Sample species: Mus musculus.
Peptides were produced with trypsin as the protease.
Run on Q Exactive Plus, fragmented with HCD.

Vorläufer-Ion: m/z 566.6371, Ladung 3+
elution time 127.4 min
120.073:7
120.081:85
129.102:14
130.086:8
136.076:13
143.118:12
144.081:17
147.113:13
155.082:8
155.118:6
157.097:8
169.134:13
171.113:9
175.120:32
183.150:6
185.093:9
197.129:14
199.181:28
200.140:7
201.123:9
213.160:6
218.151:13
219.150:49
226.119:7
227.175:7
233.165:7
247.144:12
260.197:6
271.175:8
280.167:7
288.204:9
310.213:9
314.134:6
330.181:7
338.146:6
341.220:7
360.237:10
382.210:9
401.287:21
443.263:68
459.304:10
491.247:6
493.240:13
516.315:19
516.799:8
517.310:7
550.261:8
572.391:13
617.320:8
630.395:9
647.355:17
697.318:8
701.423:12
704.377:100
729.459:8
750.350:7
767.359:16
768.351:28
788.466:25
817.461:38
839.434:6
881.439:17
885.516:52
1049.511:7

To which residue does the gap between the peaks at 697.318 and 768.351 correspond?
That is a gap of 71.033, so it matches alanine (A) (residue mass 71.037).

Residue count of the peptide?
Residues: 16.

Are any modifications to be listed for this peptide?
No, none to report.

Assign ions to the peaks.
704.377 is y6; 817.461 is y7; 175.120 is y1; 768.351 is b8; 401.287 is y3; 516.315 is y4; 881.439 is b9; 647.355 is y5; 493.240 is b5-H2O; 382.210 is internal PVGQ; 288.204 is y2; 271.175 is y2-NH3; 550.261 is b6-H2O; 697.318 is b7; 750.350 is b8-H2O

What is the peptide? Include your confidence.
EPVGQGEALLGMDLLR
Match probability: 0.99

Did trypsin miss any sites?
No missed sites.